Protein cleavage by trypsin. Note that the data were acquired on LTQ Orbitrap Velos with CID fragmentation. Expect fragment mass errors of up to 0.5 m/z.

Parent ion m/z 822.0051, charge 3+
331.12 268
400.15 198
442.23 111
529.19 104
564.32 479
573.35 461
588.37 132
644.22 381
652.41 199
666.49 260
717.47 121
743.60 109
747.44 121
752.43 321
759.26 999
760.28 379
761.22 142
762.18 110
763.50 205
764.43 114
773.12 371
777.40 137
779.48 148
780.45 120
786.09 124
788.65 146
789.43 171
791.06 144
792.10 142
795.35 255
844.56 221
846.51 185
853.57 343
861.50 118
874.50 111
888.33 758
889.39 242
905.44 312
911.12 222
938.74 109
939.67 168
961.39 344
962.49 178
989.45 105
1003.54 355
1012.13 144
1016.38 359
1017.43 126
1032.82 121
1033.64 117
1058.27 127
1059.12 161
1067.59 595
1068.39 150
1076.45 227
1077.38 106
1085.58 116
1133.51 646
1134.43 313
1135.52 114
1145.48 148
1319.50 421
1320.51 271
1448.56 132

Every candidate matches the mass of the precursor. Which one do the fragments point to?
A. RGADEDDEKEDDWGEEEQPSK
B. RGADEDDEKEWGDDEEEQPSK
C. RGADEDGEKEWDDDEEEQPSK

The peptide is RGADEDDEKEWGDDEEEQPSK (B). Matches (b and y ions) = 22 for A, 27 for B and 16 for C.

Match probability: 0.99
Fragment matches: 331.12 is y3+, 400.15 is b4+, 442.23 is y4-NH3+, 529.19 is b5+, 564.32 is b10-H2O++, 573.35 is b10++, 588.37 is y5+, 644.22 is b6+, 666.49 is b11++, 752.43 is b13++, 759.26 is b7+, 760.28 is b7+ isotope, 846.51 is y7+, 853.57 is y14++, 874.50 is b15++, 888.33 is b8+, 889.39 is b8+ isotope, 911.12 is y15++, 938.74 is b16++, 961.39 is y8+, 962.49 is y8+ isotope, 1003.54 is b17++, 1016.38 is b9+, 1017.43 is b9+ isotope, 1032.82 is y17++, 1067.59 is b18++, 1076.45 is y9+, 1077.38 is y9+ isotope, 1133.51 is y10+, 1134.43 is y10+ isotope, 1145.48 is b10+, 1319.50 is y11+, 1320.51 is y11+ isotope, 1448.56 is y12+